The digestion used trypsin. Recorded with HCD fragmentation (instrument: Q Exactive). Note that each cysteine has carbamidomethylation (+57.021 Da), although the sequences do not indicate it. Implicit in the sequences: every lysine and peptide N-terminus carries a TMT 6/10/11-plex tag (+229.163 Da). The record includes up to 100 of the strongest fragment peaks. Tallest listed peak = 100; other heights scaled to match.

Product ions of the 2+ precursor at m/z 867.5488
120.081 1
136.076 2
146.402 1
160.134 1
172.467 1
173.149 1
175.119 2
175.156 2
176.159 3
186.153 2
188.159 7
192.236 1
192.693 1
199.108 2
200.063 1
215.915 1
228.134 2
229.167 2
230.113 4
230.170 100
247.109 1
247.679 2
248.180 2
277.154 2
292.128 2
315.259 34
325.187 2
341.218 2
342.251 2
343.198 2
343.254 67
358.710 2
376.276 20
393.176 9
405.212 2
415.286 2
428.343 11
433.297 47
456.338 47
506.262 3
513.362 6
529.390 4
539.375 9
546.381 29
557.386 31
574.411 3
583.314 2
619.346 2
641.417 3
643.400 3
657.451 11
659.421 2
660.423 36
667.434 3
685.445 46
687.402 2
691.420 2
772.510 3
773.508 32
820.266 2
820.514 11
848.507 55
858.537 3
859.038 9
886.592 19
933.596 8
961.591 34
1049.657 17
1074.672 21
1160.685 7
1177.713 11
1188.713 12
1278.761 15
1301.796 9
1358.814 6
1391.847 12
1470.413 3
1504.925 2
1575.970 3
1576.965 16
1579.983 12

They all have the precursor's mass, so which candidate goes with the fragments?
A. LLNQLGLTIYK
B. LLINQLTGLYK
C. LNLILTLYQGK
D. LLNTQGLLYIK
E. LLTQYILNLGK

It's E: LLTQYILNLGK. Matched b and y ions by option: 6 for A, 6 for B, 6 for C, 6 for D and 20 for E.

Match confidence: 0.99
Peaks accounted for: 136.076 is imm Y, 228.134 is int LN, 230.113 is int TQ, 230.170 is whole tag, 277.154 is int YI, 292.128 is int QY, 315.259 is a1, 325.187 is int LTQ-H2O, 341.218 is int ILN, 343.198 is int LTQ, 343.254 is b1, 376.276 is y1, 393.176 is int TQY, 405.212 is int QYI, 415.286 is y2-H2O, 428.343 is a2, 433.297 is y2, 456.338 is b2, 506.262 is int LTQY, 529.390 is a3, 539.375 is b3-H2O, 546.381 is y3, 557.386 is b3, 643.400 is y4-NH3, 657.451 is a4, 660.423 is y4, 667.434 is b4-H2O, 685.445 is b4, 773.508 is y5, 820.514 is a5, 848.507 is b5, 858.537 is precursor-H2O^2+, 859.038 is precursor-NH3^2+, 886.592 is y6, 933.596 is a6, 961.591 is b6, 1049.657 is y7, 1074.672 is b7, 1160.685 is y8-NH3, 1177.713 is y8, 1188.713 is b8, 1278.761 is y9, 1301.796 is b9, 1358.814 is b10, 1391.847 is y10